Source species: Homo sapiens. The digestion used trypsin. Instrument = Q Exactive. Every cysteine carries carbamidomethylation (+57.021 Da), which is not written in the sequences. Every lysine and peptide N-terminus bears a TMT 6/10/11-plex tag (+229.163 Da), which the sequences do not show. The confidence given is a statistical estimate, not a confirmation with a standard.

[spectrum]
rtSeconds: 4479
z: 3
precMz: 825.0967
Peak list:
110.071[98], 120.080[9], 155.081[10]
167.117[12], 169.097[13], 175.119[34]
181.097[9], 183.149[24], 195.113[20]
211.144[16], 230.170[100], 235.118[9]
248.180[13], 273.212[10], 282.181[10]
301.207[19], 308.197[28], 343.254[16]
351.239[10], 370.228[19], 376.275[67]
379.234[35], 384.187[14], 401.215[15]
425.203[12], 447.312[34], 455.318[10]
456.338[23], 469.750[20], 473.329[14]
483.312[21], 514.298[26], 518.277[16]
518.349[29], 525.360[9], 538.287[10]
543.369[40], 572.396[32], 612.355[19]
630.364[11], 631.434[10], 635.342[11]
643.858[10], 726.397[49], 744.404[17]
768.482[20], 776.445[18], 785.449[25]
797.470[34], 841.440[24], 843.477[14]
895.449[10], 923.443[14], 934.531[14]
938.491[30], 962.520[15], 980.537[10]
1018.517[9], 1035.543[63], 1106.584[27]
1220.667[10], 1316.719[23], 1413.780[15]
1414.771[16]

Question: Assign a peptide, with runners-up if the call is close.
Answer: {"AS[Phospho]LENVHPPIAPPPTEIPER": "99%"}

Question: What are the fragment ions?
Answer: 110.071 = immonium H, 167.117 = PP-CO internal, 169.097 = AP internal, 175.119 = y1, 183.149 = PI-CO internal, 195.113 = PP internal, 211.144 = PI internal, 230.170 = cleaved tag, 235.118 = HP internal, 273.212 = a1, 282.181 = PIA internal, 301.207 = b1, 308.197 = PPI internal, 370.228 = b2-H3PO4, 379.234 = PPIA internal, 384.187 = y3-NH3, 401.215 = y3, 425.203 = PPTE internal, 469.750 = y8²⁺, 483.312 = b3-H3PO4, 514.298 = y4, 518.277 = y9²⁺, 538.287 = PPTEI internal, 612.355 = b4-H3PO4, 635.342 = PPPTEI internal, 726.397 = b5-H3PO4, 841.440 = y7, 895.449 = a6, 923.443 = b6, 938.491 = y8, 962.520 = b7-H3PO4, 1018.517 = y9-NH3, 1035.543 = y9, 1106.584 = y10, 1316.719 = y12, 1413.780 = y13, 1414.771 = y13 isotope

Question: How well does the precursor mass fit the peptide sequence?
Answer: The deviation from the calculated m/z of 825.0945 is +2.7 ppm.